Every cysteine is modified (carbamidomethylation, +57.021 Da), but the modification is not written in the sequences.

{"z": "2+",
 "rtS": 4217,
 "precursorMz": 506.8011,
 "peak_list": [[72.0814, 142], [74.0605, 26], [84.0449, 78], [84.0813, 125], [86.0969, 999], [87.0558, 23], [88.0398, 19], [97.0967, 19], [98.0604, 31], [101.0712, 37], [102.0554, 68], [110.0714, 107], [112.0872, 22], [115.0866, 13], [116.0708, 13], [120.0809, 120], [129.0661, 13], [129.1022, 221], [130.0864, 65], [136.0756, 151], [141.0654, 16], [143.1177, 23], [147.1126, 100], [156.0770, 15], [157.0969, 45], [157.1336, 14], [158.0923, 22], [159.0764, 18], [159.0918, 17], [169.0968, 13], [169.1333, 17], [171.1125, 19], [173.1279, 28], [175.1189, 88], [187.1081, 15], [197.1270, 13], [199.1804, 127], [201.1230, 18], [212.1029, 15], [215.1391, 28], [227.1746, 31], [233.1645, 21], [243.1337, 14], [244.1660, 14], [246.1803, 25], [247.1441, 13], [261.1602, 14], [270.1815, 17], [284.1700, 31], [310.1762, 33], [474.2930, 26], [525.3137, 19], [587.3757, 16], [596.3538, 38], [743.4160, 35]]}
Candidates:
1) GVIFAAGLHK, secure
Monoisotopic mass: 1011.5866 Da | Precursor mass error: +1.1 ppm | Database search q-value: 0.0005 | Order not fixed by the main ion series: G1-V2, A6-L8
Ions assigned: 72.08 = imm(V), 84.08 = imm(K-NH3), 86.10 = imm(L/I), 101.07 = internal AG-CO, 110.07 = imm(H), 120.08 = imm(F), 129.07 = internal AG, 129.10 = a2, 130.09 = y1-NH3, 143.12 = internal GL-CO, 147.11 = y1, 157.10 = b2, 171.11 = internal GL, 233.16 = internal IF-CO, 261.16 = internal IF, 270.18 = b3, 284.17 = y2, 525.31 = y5, 596.35 = y6, 743.42 = y7

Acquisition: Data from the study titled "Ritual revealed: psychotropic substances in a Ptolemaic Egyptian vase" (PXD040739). Proteomic analysis of residues from an archaeological Ptolemaic Egyptian vase, to identify the ingredients of a ritual drink, alongside ancient DNA, metabolomics and synchrotron analyses. A single pulverized vase sample was processed by two preparations: direct peptide extraction and SDS protein digestion. The sample: material: archaeological vase residue (pulverized pottery); extract: SDS digest with trypsin (S-Trap). Proteins were digested with trypsin. Precursors were fragmented using HCD; instrument: Q Exactive Plus.